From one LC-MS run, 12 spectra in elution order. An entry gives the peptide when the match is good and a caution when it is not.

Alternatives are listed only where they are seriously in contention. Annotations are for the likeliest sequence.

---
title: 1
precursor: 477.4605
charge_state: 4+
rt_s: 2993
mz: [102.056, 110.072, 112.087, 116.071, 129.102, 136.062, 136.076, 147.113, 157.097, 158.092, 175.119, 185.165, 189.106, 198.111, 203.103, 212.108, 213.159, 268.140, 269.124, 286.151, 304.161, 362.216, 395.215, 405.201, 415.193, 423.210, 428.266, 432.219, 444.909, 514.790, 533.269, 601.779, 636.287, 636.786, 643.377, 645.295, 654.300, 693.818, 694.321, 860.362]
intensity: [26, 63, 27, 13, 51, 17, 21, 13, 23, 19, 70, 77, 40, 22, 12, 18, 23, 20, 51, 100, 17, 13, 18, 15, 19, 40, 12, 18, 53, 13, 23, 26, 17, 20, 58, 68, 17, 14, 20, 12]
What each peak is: 175.119 (y1 +R); 304.161 (y2 +E); 432.219 (y3 +Q); 533.269 (y4 +T); 286.151 (b2 +ER); 423.210 (b3 +H); 212.108 (b3²⁺); 203.103 (b5³⁺ +PS); 158.092 (y1-NH3); 415.193 (y3-NH3); 601.779 (y9-H3PO4²⁺); 693.818 (y11-H3PO4²⁺); 268.140 (b2-H2O); 269.124 (b2-NH3); 405.201 (b3-H2O); 102.056 (a1); 395.215 (a3); 110.072 (imm(H)); 112.087 (imm(R-NH3)); 694.321 (y11-H3PO4²⁺ iso1)
Shortlist: {"ERHPSWRS[Phospho]EETQER": 0.90, "ERHPS[Phospho]WRSEETQER": 0.05}
Chemical formula: C75H116N27O30P; Error: +0.5 ppm; Cleavages seen: 7 of 13; Order not fixed by the main ion series: E1-R2, P4-S5, W6-E10

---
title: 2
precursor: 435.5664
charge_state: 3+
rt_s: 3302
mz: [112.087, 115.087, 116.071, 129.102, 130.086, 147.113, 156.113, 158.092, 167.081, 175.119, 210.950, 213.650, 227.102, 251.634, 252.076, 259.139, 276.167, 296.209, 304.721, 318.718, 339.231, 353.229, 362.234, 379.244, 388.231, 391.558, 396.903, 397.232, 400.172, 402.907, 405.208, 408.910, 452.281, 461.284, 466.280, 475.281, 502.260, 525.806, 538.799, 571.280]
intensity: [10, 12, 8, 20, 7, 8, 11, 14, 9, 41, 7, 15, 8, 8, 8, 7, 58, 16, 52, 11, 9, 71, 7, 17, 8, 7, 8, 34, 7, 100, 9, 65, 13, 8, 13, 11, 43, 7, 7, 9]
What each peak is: 175.119 (y1 +R); 276.167 (y2 +T); 405.208 (y3 +E); 502.260 (y4 +P); 251.634 (y4²⁺); 213.650 (b3²⁺ +LRR); 318.718 (b5²⁺ +PL); 158.092 (y1-NH3); 259.139 (y2-NH3); 571.280 (y5-H3PO4); 353.229 (b6-H3PO4²⁺); 466.280 (b8-H3PO4²⁺); 402.907 (precursor-H3PO4³⁺); 227.102 (int PE); 112.087 (imm(R-NH3))
Shortlist: {"LRRPLS[Phospho]PETR": 0.99}
Chemical formula: C52H94N19O18P; Error: +0.9 ppm; Cleavages seen: 6 of 9; Order not fixed by the main ion series: L1-R3, P4-L5

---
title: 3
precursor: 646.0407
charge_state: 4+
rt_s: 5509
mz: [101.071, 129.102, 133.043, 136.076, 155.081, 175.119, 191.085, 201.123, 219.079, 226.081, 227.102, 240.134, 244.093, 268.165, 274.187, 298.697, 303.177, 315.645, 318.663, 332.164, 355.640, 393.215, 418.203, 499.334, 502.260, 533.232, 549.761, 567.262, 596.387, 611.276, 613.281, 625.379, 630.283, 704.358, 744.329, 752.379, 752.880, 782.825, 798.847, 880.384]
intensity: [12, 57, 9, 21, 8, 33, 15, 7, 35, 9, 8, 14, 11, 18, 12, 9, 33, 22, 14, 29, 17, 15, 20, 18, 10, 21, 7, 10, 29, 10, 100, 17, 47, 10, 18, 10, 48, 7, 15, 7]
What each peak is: 175.119 (y1 +R); 303.177 (y3 +GA); 418.203 (y4 +D); 533.232 (y5 +D); 630.283 (y6 +P); 315.645 (y6²⁺); 744.329 (y7 +N); 244.093 (b2 +NE); 798.847 (b13²⁺); 613.281 (b15³⁺ +IQ); 226.081 (b2-H2O); 227.102 (int PE); 101.071 (imm(Q))
Shortlist: {"NEKKPMKTS[Phospho]PEMDIQNPDDGAR": 0.80, "NEKKPMKT[Phospho]SPEMDIQNPDDGAR": 0.10}

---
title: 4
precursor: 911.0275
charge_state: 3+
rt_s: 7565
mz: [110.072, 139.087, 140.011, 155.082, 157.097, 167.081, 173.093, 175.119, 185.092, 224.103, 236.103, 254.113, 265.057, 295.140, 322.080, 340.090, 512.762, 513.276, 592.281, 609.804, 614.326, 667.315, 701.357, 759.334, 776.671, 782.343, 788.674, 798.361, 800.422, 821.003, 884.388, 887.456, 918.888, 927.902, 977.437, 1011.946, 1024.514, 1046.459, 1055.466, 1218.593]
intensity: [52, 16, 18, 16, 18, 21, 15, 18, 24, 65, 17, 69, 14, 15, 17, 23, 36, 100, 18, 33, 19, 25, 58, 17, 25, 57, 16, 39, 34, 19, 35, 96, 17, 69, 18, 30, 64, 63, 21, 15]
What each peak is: 175.119 (y1 +R); 513.276 (y5); 614.326 (y6 +T); 701.357 (y7 +S); 800.422 (y8 +V); 887.456 (y9 +S); 1024.514 (y10 +H); 512.762 (y10²⁺); 1218.593 (y12 +GH); 609.804 (y12²⁺); 667.315 (y13²⁺ +D); 798.361 (y15²⁺ +FD); 884.388 (y17²⁺ +GD); 927.902 (y18²⁺ +S); 977.437 (y19²⁺ +V); 173.093 (b2 +AT); 340.090 (b3 +S[Phospho]); 918.888 (y18-H2O²⁺); 1011.946 (y20-H3PO4²⁺); 1055.466 (y21-H3PO4²⁺); 155.082 (b2-H2O); 322.080 (b3-H2O); 157.097 (int PS-CO); 167.081 (int PS-H2O); 185.092 (int PS); 265.057 (int S[Phospho]P); 110.072 (imm(H))
Shortlist: {"ATS[Phospho]PSSS[Phospho]VSGDFDDGHHSVSTPGPSR": 0.80, "ATS[Phospho]PSS[Phospho]SVSGDFDDGHHSVSTPGPSR": 0.10}

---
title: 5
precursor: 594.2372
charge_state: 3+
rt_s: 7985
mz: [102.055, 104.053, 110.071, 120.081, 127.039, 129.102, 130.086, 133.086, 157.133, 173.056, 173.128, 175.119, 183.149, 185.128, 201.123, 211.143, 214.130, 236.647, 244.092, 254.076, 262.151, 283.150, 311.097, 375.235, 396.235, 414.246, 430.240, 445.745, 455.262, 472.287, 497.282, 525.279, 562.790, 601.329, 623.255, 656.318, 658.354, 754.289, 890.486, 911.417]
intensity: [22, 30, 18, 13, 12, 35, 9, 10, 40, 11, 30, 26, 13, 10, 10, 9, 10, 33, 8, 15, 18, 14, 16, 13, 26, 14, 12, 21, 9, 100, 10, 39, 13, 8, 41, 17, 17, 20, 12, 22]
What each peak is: 175.119 (y1 +R); 262.151 (y2 +S); 375.235 (y3 +L); 472.287 (y4 +P); 236.647 (y4²⁺); 601.329 (y5 +E); 658.354 (y6 +G); 214.130 (b2 +RG); 623.255 (b5 +S[Phospho]LE); 754.289 (b6 +M); 455.262 (y4-NH3); 283.150 (b3-H3PO4); 396.235 (b4-H3PO4); 525.279 (b5-H3PO4); 656.318 (b6-H3PO4); 173.056 (int DG); 173.128 (int LS-CO); 183.149 (int PL-CO); 201.123 (int LS); 211.143 (int PL); 102.055 (imm(E)); 104.053 (imm(M))
Shortlist: {"RGS[Phospho]LEMSS[Phospho]DGEPLSR": 0.60, "RGS[Phospho]LEMS[Phospho]SDGEPLSR": 0.35}

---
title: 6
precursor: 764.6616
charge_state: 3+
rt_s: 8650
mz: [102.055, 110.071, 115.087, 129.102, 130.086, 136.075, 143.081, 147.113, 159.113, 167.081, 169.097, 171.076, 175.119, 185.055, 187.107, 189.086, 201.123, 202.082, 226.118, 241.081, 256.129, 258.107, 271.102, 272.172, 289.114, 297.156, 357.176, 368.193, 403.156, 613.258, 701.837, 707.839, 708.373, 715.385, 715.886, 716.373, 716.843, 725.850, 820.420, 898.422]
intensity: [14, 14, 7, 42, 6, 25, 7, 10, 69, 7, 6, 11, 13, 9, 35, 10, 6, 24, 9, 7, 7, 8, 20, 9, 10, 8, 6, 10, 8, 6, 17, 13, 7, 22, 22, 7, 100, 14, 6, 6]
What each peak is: 187.107 (b2 +SV); 202.082 (y2-H3PO4); 289.114 (y3-H3PO4); 169.097 (b2-H2O); 256.129 (b3-H2O); 357.176 (b4-H2O); 898.422 (b11-H2O); 159.113 (a2); 226.118 (int PAG); 297.156 (int PAGA); 368.193 (int PAGAA); 403.156 (int SNNS)
Shortlist: {"SVSTSSPAGAAIASTSGASNNSSS[Phospho]N": 0.45, "SVSTSSPAGAAIASTSGASNNSS[Phospho]SN": 0.05}

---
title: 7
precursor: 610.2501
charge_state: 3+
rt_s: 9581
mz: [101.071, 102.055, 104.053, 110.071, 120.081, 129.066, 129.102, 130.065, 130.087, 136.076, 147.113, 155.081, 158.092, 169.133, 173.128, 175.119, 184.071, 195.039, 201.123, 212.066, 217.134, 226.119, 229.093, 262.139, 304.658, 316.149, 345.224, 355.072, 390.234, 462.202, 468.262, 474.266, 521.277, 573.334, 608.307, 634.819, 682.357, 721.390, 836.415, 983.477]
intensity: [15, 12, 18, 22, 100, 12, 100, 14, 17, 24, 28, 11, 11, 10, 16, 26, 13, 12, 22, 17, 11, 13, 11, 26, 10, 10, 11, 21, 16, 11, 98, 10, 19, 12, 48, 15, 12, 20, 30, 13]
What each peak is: 147.113 (y1 +K); 262.139 (y2 +D); 390.234 (y3 +K); 521.277 (y4 +M); 608.307 (y5 +S); 304.658 (y5²⁺); 721.390 (y6 +L); 836.415 (y7 +D); 983.477 (y8 +F); 229.093 (b2 +NN); 129.102 (y1-H2O); 130.087 (y1-NH3); 212.066 (b2-NH3); 173.128 (int LS-CO); 201.123 (int LS); 316.149 (int DLS); 462.202 (int SMKD); 104.053 (imm(M)); 120.081 (imm(F))
Shortlist: {"NNM[Oxidation]TAS[Phospho]MFDLSMKDK": 0.40, "NNM[Oxidation]T[Phospho]ASMFDLSMKDK": 0.35, "NNMTAS[Phospho]M[Oxidation]FDLSMKDK": 0.25}

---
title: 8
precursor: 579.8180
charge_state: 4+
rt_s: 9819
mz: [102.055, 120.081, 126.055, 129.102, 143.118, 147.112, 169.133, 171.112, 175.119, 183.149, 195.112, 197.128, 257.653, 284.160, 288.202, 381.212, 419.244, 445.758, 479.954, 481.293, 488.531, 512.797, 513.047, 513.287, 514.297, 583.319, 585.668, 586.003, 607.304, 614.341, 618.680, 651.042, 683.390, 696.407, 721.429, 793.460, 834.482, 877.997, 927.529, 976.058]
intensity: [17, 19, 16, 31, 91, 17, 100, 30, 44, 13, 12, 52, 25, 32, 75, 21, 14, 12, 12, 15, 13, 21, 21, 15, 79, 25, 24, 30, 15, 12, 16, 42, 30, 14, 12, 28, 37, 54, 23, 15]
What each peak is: 175.119 (y1 +R); 288.202 (y2 +I); 514.297 (y4 +PE); 257.653 (y4²⁺); 171.112 (b2 +AV); 583.319 (y5-H3PO4); 696.407 (y6-H3PO4); 793.460 (y7-H3PO4); 445.758 (y8-H3PO4²⁺); 721.429 (y13-H3PO4²⁺); 834.482 (y15-H3PO4²⁺); 877.997 (y16-H3PO4²⁺); 927.529 (y17-H3PO4²⁺); 976.058 (y18-H3PO4²⁺); 143.118 (a2); 169.133 (int VP-CO); 195.112 (int PP); 197.128 (int VP); 284.160 (int PVS); 381.212 (int PPVS); 607.304 (int PPVSPE); 102.055 (imm(E))
Shortlist: {"AVPPVSPELRKPGPPLS[Phospho]PEIR": 0.99}
Chemical formula: C102H171N28O31P; Error: +1.1 ppm; Cleavages seen: 4 of 20; Order not fixed by the main ion series: A1-V2, P3-S17, P18-E19

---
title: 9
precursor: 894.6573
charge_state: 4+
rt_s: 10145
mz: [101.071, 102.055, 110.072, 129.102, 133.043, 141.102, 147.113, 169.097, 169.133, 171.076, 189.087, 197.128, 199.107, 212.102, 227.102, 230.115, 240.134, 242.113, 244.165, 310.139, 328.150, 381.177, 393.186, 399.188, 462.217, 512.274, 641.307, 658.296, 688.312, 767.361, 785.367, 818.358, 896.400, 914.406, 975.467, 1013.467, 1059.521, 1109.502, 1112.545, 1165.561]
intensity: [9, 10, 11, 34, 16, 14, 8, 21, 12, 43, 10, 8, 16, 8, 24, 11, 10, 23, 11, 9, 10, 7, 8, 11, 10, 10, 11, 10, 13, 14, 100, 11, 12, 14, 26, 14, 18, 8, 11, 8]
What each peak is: 147.113 (y1 +K); 462.217 (y4 +GEE); 688.312 (y6 +PE); 785.367 (y7 +P); 393.186 (y7²⁺); 914.406 (y8 +E); 1013.467 (y9 +V); 1112.545 (y10 +V); 189.087 (b2 +ST); 658.296 (b7); 129.102 (y1-H2O); 767.361 (y7-H2O); 896.400 (y8-H2O); 975.467 (y18-H3PO4²⁺); 1059.521 (y20-H3PO4²⁺); 171.076 (b2-H2O); 242.113 (b3-H2O); 141.102 (int AP-CO); 169.097 (int AP); 199.107 (int PE-CO); 212.102 (int TQ-H2O); 227.102 (int PE); 230.115 (int TQ); 240.134 (int APA); 310.139 (int PET-H2O); 328.150 (int PET); 381.177 (int PPEG); 399.188 (int TAPE); 512.274 (int PETAI); 101.071 (imm(Q)); 102.055 (imm(E)); 133.043 (imm(C(cam)))
Shortlist: {"STAPETAIEC[Carbamidomethyl]TQAPAPAS[Phospho]EDEKVVVEPPEGEEK": 0.90}
Chemical formula: C147H236N37O62PS; Error: +2.5 ppm; Cleavages seen: 9 of 32; Order not fixed by the main ion series: S1-T2, A3-A7, I8-V23, P28-E29, G30-E32

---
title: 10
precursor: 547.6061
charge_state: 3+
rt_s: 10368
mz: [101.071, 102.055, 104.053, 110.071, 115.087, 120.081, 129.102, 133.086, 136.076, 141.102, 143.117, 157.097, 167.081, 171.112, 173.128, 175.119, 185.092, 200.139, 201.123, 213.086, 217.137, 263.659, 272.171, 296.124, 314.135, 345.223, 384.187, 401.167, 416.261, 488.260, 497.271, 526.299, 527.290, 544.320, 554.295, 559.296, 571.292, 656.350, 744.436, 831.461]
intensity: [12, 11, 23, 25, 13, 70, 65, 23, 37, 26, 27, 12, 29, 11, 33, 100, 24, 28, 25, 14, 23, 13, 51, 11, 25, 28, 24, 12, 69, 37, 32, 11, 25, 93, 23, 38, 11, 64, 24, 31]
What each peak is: 175.119 (y1 +R); 345.223 (y3 +AV); 416.261 (y4 +A); 544.320 (y5 +Q); 744.436 (y7 +SI); 831.461 (y8 +S); 171.112 (b2 +LG); 527.290 (y5-NH3); 384.187 (b5-H3PO4); 497.271 (b6-H3PO4); 554.295 (b7-H3PO4); 143.117 (a2); 101.071 (imm(Q))
Shortlist: {"LGSS[Phospho]GLGSASSIQAAVR": 0.50, "LGS[Phospho]SGLGSASSIQAAVR": 0.40, "LGSSGLGS[Phospho]ASSIQAAVR": 0.05}

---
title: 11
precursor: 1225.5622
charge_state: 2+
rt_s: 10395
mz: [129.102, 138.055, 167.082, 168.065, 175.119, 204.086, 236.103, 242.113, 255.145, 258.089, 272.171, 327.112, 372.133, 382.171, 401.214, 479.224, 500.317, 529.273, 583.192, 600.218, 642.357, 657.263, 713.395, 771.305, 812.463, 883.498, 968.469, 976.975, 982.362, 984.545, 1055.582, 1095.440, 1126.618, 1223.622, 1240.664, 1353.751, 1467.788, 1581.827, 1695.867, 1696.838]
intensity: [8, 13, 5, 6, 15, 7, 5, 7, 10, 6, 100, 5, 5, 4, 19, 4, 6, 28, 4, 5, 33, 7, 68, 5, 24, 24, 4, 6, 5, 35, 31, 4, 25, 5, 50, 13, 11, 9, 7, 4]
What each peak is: 175.119 (y1 +R); 272.171 (y2 +P); 401.214 (y3 +E); 529.273 (y4 +Q); 642.357 (y5 +L); 713.395 (y6 +A); 812.463 (y7 +V); 883.498 (y8 +A); 984.545 (y9 +T); 1055.582 (y10 +A); 1126.618 (y11 +A); 1240.664 (y12 +N); 1353.751 (y13 +I); 1467.788 (y14 +N); 1581.827 (y15 +N); 1695.867 (y16 +N); 976.975 (y18²⁺ +PC[Carbamidomethyl]); 255.145 (y2-NH3); 1223.622 (y12-NH3); 968.469 (y18-NH3²⁺); 242.113 (b3-H2O); 657.263 (b7-H3PO4); 771.305 (b8-H3PO4); 258.089 (int PC[Carbamidomethyl]); 372.133 (int PC[Carbamidomethyl]N); 600.218 (int PC[Carbamidomethyl]NNN)
Shortlist: {"ASTAS[Phospho]PC[Carbamidomethyl]NNNINAATAVALQEPR": 0.85, "AST[Phospho]ASPC[Carbamidomethyl]NNNINAATAVALQEPR": 0.05, "AS[Phospho]TASPC[Carbamidomethyl]NNNINAATAVALQEPR": 0.05}
Chemical formula: C96H161N32O39PS; Error: +1.7 ppm; Cleavages seen: 17 of 22; Order not fixed by the main ion series: A1-S5, P6-C7

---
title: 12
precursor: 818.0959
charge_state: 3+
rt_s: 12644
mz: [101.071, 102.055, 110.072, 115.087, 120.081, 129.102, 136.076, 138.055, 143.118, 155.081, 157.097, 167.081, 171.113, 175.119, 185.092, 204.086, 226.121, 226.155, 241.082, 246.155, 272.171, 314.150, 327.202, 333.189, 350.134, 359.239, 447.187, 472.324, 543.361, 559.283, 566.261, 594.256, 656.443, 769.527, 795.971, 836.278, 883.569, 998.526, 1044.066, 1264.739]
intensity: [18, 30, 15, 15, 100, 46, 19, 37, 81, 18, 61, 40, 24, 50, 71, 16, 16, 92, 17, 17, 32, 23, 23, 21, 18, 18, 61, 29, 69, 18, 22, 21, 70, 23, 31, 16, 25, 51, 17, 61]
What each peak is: 175.119 (y1 +R); 246.155 (y2 +A); 359.239 (y3 +L); 472.324 (y4 +L); 543.361 (y5 +A); 656.443 (y6 +L); 769.527 (y7 +L); 883.569 (y8 +N); 171.113 (b2 +AV); 1264.739 (y12-H3PO4); 795.971 (y15-H3PO4²⁺); 1044.066 (y19-H3PO4²⁺); 998.526 (b19-H3PO4²⁺); 143.118 (a2); 157.097 (int PS-CO); 167.081 (int PS-H2O); 185.092 (int PS); 226.155 (int PK); 327.202 (int PKT); 350.134 (int SFD); 447.187 (int PSFD); 594.256 (int PSFDF); 101.071 (imm(Q)); 120.081 (imm(F))
Shortlist: {"AVPSFDFPKTPSS[Phospho]QNLLALLAR": 0.50, "AVPSFDFPKTPS[Phospho]SQNLLALLAR": 0.40, "AVPSFDFPKT[Phospho]PSSQNLLALLAR": 0.05}

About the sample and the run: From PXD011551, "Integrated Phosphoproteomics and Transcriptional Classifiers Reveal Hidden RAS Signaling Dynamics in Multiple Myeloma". The sample is from Homo sapiens. Phosphoproteomics of human multiple myeloma cell lines to study RAS-related signaling. Here two lines, MM.1S and AMO-1, are profiled in three biological replicates each, label-free. Sample details: health: multiple myeloma; strain: AMO-1; extract: phosphopeptide enrichment (Fe3+-IMAC). Proteolysis was carried out with trypsin. The measurements used Q Exactive Plus as the mass spectrometer and HCD for fragmentation.